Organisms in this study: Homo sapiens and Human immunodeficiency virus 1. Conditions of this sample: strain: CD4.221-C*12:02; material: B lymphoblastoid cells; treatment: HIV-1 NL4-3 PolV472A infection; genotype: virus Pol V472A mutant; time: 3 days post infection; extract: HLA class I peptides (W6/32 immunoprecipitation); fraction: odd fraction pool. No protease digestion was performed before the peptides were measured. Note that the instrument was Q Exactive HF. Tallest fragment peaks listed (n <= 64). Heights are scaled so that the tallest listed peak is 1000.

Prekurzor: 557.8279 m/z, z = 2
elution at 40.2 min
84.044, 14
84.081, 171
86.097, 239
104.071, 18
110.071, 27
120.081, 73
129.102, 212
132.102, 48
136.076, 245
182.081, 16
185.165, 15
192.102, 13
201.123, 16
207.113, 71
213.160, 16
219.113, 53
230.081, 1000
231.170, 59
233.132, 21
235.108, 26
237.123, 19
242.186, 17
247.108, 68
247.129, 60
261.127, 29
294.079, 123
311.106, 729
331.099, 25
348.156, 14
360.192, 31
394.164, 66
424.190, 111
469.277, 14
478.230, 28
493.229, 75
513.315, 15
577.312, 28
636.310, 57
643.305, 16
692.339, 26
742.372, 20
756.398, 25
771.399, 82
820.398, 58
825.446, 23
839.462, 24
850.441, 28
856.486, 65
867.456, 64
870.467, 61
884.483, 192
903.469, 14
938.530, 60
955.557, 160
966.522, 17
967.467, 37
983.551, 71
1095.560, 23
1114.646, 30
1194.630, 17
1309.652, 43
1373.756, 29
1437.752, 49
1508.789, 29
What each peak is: 132.102 y1 +L, 231.170 y2 +V, 242.186 b2 +KI, 771.399 b7, 884.483 b8 +L, 983.551 b9 +V, 213.160 y2-H2O, 867.456 b8-NH3, 966.522 b9-NH3, 856.486 a8, 955.557 a9, 1114.646 p, 84.081 Imm-K-NH3, 86.097 Imm-L/I
Match: KIKDNGDLVL
P(correct): 90%
Runners-up: none
Molecular formula: C49H87N13O16 | Monoisotopic mass: 1113.6394 Da | Bonds covered: 4 of 9 | Source protein: Glucocorticoid receptor (NR3C1, P04150) | Protein's organism: Homo sapiens | Neutral mass: 1113.641 Da | Stretches of unproven order: K1-I2, K3-D7
Apparently also in the isolation window: YAKDVKFGADARALM[Oxidation], charge 3, m/z 557.96; its peaks: 235.108 b2, 478.230 b4, 577.312 y5, 692.339 y6, 820.398 y8, 967.467 y9, 1095.560 y10, 1194.630 y11, 1309.652 y12, 1437.752 y13, 1508.789 y14